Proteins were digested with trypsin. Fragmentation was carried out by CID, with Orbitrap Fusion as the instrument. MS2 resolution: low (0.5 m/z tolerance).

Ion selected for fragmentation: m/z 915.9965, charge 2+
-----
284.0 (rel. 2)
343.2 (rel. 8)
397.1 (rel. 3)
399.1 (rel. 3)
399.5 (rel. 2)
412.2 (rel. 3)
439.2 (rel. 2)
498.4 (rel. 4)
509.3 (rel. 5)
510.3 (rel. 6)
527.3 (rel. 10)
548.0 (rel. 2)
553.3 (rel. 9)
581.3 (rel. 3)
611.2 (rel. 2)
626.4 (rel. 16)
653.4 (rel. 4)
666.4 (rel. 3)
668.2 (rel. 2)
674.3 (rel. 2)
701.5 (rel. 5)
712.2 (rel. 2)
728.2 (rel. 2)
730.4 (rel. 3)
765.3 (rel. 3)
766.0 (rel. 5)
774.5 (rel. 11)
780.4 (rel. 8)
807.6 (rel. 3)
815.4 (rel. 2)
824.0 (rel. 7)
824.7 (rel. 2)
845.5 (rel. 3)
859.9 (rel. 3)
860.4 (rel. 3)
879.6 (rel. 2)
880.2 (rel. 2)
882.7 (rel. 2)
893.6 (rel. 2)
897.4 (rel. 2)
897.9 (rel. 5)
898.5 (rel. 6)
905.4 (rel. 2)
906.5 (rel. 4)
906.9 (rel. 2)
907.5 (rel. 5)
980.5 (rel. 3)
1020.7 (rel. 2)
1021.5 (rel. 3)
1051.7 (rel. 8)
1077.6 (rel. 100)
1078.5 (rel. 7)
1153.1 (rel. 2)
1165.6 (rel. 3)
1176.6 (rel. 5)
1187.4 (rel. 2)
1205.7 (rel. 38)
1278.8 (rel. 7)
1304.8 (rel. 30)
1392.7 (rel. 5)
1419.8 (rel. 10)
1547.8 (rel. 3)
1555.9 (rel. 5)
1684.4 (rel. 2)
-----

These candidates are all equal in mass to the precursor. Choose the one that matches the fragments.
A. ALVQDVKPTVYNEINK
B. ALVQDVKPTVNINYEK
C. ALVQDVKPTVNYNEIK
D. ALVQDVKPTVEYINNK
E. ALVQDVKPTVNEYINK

Selected: B, ALVQDVKPTVNINYEK. b and y ions that find a matching peak: 17 for A, 24 for B, 19 for C, 17 for D and 19 for E.

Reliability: 0.99
Matched peaks: [(439.2, "y3"), (553.3, "y4"), (666.4, "y5"), (780.4, "y6"), (879.6, "y7"), (980.5, "y8"), (1077.6, "y9"), (1205.7, "y10"), (1304.8, "y11"), (1419.8, "y12"), (1547.8, "y13"), (774.5, "y13++"), (824.0, "y14++"), (412.2, "b4"), (527.3, "b5"), (626.4, "b6"), (1051.7, "b10"), (1165.6, "b11"), (1278.8, "b12"), (1392.7, "b13"), (1555.9, "b14"), (509.3, "b5-H2O"), (510.3, "b5-NH3"), (1078.5, "y9 iso1")]